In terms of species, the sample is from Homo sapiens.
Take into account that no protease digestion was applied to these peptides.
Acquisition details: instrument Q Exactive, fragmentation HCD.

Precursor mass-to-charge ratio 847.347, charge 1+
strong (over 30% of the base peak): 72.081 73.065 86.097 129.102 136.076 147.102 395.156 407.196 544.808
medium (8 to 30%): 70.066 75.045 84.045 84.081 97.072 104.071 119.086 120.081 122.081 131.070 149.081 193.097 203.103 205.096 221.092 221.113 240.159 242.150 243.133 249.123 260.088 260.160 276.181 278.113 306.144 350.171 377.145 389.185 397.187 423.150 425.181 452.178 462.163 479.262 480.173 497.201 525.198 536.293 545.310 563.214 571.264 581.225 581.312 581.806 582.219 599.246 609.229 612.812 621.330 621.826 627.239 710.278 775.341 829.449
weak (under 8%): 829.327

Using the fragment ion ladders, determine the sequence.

The precursor appears at m/z 847.347 with charge 1+; its neutral mass is 846.340 Da.

From the N-terminus, the b series, with one proton (1.007) as its origin:
b 260.088: +259.081 = possibly M + Q (order not shown)
b 423.150: +163.062 = Y
b 480.173: +57.023 = G
b 627.239: +147.066 = F
Final b -> MH+ less water: 202.10 = possibly A + M, or C + V, or T + T (order not shown)

Combined: {259.081}YGF{202.10}. These steps give only the mass of each gap.

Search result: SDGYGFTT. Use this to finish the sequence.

259.081 Da is SDG, whose residues add up to 259.080.
202.10 Da is TT, whose residues add up to 202.095.
Calculated mass 846.340 Da; observed 846.340 Da.

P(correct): 99%
Marked peaks:
120.081: imm F
136.076: imm Y
203.103: y2-H2O
221.113: y2
260.088: b3
278.113: GYG internal
306.144: GFT internal
350.171: y3-H2O
395.156: a4
407.196: y4-H2O
423.150: b4
425.181: GYGF internal
452.178: a5
462.163: b5-H2O
480.173: b5
599.246: a6
609.229: b6-H2O
627.239: b6
710.278: b7-H2O
829.327: p-H2O